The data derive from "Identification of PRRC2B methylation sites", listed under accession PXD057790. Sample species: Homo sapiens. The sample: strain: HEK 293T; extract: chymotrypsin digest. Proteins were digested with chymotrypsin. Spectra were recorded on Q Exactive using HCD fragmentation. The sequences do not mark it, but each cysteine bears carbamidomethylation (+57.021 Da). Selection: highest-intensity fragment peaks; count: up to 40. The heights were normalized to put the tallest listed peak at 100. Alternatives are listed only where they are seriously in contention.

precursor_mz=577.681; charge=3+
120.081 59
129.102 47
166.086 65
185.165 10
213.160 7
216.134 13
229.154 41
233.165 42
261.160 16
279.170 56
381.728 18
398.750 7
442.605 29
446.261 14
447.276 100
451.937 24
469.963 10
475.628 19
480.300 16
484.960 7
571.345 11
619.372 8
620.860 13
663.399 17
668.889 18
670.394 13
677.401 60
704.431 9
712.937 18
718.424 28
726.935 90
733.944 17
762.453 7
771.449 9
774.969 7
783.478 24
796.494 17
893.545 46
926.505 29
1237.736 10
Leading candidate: SKGKVRDKLNNLVLF (strong, 90%)
Chemical formula: C78H135N23O21; Theoretical neutral mass: 1730.0203 Da; Matched intensity: 45%; Backbone bonds with an ion: 6 of 14; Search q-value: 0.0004; From protein: Small ribosomal subunit protein eS25 (RPS25, P62851); Protein positions: 36-50; Neutral mass: 1730.021 Da; Order taken from the database: S1-K2, G3-D7, K8-N11
Explained peaks:
726.935 → b(13) 2+
166.086 → y(1)
677.401 → b(12) 2+
120.081 → imm. F
279.170 → y(2)
718.424 → b(13)-NH3 2+
783.478 → b(14) 2+
668.889 → b(12)-NH3 2+
261.160 → y(2)-H2O
216.134 → b(2)
620.860 → b(11) 2+
185.165 → internal LV-CO
771.449 → b(7)
213.160 → internal LV
774.969 → b(14)-NH3 2+